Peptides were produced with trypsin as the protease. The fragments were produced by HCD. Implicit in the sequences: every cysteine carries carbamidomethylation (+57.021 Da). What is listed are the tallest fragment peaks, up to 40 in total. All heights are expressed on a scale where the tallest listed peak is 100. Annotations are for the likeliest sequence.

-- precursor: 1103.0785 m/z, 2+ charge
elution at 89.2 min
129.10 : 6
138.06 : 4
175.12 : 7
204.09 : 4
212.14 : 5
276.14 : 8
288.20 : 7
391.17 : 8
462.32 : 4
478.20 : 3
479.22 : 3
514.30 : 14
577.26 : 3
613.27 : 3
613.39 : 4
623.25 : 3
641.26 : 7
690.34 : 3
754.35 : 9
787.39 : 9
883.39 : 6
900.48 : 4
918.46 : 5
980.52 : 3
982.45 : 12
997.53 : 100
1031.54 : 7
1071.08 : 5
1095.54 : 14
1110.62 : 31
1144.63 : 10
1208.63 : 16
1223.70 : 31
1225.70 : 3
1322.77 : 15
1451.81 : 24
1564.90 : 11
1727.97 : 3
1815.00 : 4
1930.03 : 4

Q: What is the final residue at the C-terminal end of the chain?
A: The residue is arginine (R).

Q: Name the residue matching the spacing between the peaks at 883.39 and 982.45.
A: The gap amounts to 99.06; the matching residue is valine (V) at residue mass 99.07.

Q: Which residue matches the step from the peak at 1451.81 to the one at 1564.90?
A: gap=113.09; residue=leucine or isoleucine (L/I); residue mass=113.08

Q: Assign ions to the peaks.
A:
997.53  y9+
1223.70  y11+
1110.62  y10+
1451.81  y13+
1208.63  b10+
1322.77  y12+
1095.54  b9+
514.30  y4+
982.45  b8+
1564.90  y14+
1144.63  b10-CH4SO+
754.35  b6+
787.39  y7+
276.14  b2+
391.17  b3+
175.12  y1+
641.26  b5+
1031.54  b9-CH4SO+
288.20  y2+
883.39  b7+
1071.08  precursor-CH4SO++
212.14  b2-CH4SO+
918.46  b8-CH4SO+
1930.03  y17+
1815.00  y16+
900.48  y8+
1727.97  y15+
478.20  b4+
690.34  b6-CH4SO+
623.25  b5-H2O+
980.52  y9-NH3+
577.26  b5-CH4SO+
479.22  DSYI internal
613.27  a5+

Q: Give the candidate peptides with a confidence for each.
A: M(+15.99)KDSYIEVLLPLGSEPELR
Certainty: 99%